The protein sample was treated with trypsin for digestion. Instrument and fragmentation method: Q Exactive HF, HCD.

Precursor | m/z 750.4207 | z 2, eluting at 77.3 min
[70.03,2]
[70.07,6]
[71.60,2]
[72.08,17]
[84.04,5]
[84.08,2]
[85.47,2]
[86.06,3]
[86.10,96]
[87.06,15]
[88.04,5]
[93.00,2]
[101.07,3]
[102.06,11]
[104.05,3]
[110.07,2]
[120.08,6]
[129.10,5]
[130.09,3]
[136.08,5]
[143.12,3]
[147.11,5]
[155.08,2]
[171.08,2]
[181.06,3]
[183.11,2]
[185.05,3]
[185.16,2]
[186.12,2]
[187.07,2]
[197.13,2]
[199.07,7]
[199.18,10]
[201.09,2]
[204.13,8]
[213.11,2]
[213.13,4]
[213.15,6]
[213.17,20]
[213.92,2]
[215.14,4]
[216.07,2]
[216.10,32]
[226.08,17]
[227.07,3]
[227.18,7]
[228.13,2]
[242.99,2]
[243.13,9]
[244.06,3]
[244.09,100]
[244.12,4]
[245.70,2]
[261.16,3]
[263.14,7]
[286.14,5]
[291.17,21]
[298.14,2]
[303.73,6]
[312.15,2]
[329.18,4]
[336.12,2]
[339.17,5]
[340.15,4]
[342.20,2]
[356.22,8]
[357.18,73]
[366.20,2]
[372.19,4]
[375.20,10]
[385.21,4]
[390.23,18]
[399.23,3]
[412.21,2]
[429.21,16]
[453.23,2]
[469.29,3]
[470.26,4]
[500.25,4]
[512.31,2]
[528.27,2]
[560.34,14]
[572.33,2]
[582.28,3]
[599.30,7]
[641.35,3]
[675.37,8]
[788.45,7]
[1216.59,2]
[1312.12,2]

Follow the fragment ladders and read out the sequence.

Neutral mass 1498.827 Da (precursor m/z 750.4207, 2+).

y ladder, read from the C-terminal end, beginning with water plus a proton (19.018):
y1 147.11: +128.09 = K
y2 204.13: +57.02 = G
y3 291.17: +87.04 = S
y4 390.23: +99.06 = V
y6 560.34: +170.11 = a gap that could be A + V, or G + L/I
y7 675.37: +115.03 = D
y8 788.45: +113.08 = L/I
Taking the last y ion from MH+ leaves 711.38 = an open gap

b fragments, read from the N-terminus, starting with one proton (1.007):
b2 244.09: +243.08 = a gap that could be D + Q, or E + N, or G + W
b3 357.18: +113.09 = L/I
b4 470.26: +113.08 = L/I
b5 599.30: +129.04 = E

b 599.30 plus y 788.45 differs from the neutral mass plus two protons by 113.09 = L/I

What the steps support is [gap 243.08]LLELLD[gap 170.11]VSGK; they leave the rest open. Each L may be isoleucine.

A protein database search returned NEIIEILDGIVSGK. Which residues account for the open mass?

Gap 243.08 -> NE (243.086)
Gap 170.11 -> GI (170.106)
The peptide's calculated mass is 1498.824 Da.

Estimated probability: 99%
Peak labels: 244.09 [b2], 86.10 [Imm-L/I], 357.18 [b3], 216.10 [a2], 291.17 [y3], 390.23 [y4], 226.08 [b2-H2O], 72.08 [Imm-V], 87.06 [a1], 560.34 [y6], 102.06 [Imm-E], 199.18 [internal-II-CO], 243.13 [internal-EI], 675.37 [y7], 204.13 [y2], 356.22 [internal-EII], 788.45 [y8], 227.18 [internal-II], 599.30 [b5], 129.10 [y1-H2O], 147.11 [y1], 286.14 [internal-LDG], 339.17 [b3-H2O], 88.04 [Imm-D], 84.04 [Imm-E-H2O], 329.18 [a3], 470.26 [b4], 340.15 [b3-NH3], 385.21 [internal-DGIV], 215.14 [internal-EI-CO], 130.09 [y1-NH3], 399.23 [internal-ILDG], 227.07 [b2-NH3], 582.28 [b5-NH3], 572.33 [y11^2], 342.20 [internal-ILD], 186.12 [y2-H2O], 84.08 [Imm-K-NH3], 453.23 [b4-NH3]